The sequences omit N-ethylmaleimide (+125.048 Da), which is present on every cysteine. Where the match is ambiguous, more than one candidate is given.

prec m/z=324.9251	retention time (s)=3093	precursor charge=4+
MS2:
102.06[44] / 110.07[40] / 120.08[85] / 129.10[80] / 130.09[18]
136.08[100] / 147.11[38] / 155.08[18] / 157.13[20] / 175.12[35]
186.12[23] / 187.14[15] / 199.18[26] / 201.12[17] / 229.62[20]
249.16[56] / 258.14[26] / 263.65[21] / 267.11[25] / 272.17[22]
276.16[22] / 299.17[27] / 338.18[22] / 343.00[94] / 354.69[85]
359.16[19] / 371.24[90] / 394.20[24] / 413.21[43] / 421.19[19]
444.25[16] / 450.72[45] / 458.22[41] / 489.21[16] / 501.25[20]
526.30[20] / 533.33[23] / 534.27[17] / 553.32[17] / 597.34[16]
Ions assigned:
y1 147.11
y2 276.16
y3 413.21
y4 526.30
y4²⁺ 263.65
y5 597.34
y5²⁺ 299.17
b4 458.22
b4²⁺ 229.62
y1-H2O 129.10
y1-NH3 130.09
y2-H2O 258.14
y6-H2O²⁺ 354.69
internal-KDD 359.16
immonium E 102.06
immonium H 110.07
Call: VKDDIEALHEK
Match probability: 0.99
Elemental formula: C56H93N15O20; Explained intensity: 40%; Bond coverage: 6 of 10; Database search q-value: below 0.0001; Protein: Dynein heavy chain, cytoplasmic (Dhc64C, P37276); Residues: 606-616; Organism: Drosophila melanogaster; Precursor neutral mass: 1295.671 Da; Stretches of unproven order: V1-D4, I5-E6

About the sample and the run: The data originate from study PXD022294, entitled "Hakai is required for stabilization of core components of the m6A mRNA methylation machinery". The sample was obtained from Drosophila melanogaster. Cleaved with trypsin. Fragmentation by HCD; spectra measured on Q Exactive Plus.